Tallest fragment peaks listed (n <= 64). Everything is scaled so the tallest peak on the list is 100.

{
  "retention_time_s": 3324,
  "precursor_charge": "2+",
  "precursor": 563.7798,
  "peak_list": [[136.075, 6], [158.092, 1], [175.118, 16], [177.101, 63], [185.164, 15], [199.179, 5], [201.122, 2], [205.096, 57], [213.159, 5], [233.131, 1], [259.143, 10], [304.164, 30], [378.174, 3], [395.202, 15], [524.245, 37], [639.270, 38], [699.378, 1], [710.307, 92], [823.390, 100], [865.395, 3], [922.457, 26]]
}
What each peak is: 136.08 immonium Y | 158.09 y1-NH3 | 175.12 y1 | 177.10 a2 | 185.16 int(VL-CO) | 205.10 b2 | 213.16 int(VL) | 304.16 b3 | 378.17 y3-NH3 | 395.20 y3 | 524.25 y4 | 639.27 y5 | 710.31 y6 | 823.39 y7 | 922.46 y8
Top hit: GFVLADEYGR, 0.99
PTMs: none
Chemical formula: C51H75N13O16
Backbone bonds with an ion: 7 of 9
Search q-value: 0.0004
Observed mass: 1125.545 Da

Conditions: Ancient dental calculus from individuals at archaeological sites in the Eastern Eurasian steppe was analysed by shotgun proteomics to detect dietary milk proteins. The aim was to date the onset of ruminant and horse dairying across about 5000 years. Sample details: organism: Homo sapiens (ancient); material: dental calculus; extract: demineralized, SP3 protein extraction. For digestion, trypsin was used. The instrument was Q Exactive.